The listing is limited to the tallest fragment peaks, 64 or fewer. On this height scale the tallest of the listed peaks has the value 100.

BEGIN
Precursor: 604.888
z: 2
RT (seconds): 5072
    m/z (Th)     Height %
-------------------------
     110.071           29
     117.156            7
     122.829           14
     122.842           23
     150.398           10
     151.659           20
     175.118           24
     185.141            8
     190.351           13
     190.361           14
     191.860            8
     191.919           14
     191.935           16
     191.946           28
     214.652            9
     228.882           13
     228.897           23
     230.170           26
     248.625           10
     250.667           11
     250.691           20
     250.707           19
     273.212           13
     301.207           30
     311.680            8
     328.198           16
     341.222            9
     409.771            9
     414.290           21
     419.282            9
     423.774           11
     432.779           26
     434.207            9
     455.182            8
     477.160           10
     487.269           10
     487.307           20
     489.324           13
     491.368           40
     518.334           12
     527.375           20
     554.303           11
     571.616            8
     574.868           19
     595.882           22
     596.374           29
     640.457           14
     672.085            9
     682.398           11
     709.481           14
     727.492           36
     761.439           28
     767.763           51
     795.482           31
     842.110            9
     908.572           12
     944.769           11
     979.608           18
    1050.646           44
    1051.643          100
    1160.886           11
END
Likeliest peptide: (tmt)-AILLSHLGR
Posterior probability: 0.99
Close rivals: nothing close
Molecular formula: C52[13C]4H98N15[15N]O13
Monoisotopic mass: 1207.7604 Da
Matched intensity: 35%
From protein: Phosphoglycerate kinase (pgk, A0A0E3D3P6)
Organism: Lacticaseibacillus rhamnosus
Observed mass: 1207.761 Da
Residues the ladder does not order: none
Explained peaks:
  727.492 b5+
  795.482 y7+
  301.207 b1+
  596.374 p-NH3++
  110.071 imm H
  230.170 tag ion
  432.779 b6++
  175.118 y1+
  595.882 p-H2O++
  414.290 b2+
  527.375 b3+
  328.198 y3-NH3+
  709.481 b5-H2O+
  640.457 b4+
  273.212 a1+
  489.324 b7++
  908.572 y8+
  682.398 y6+
  423.774 b6-H2O++

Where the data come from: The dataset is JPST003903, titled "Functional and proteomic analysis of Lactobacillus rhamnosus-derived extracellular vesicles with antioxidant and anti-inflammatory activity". Sample organism: Lacticaseibacillus rhamnosus. Experimental condition: strain: BS-Pro-8 (KCTC 15876BP); material: bacterial vesicles (extracellular vesicles and cell-derived vesicles, pooled); method: TMT 6-plex, nano-LC C18, Orbitrap Exploris 480; tmt channels: extracellular vesicles and cell-derived vesicles. Digestion was done with trypsin. Fragmentation was done with HCD.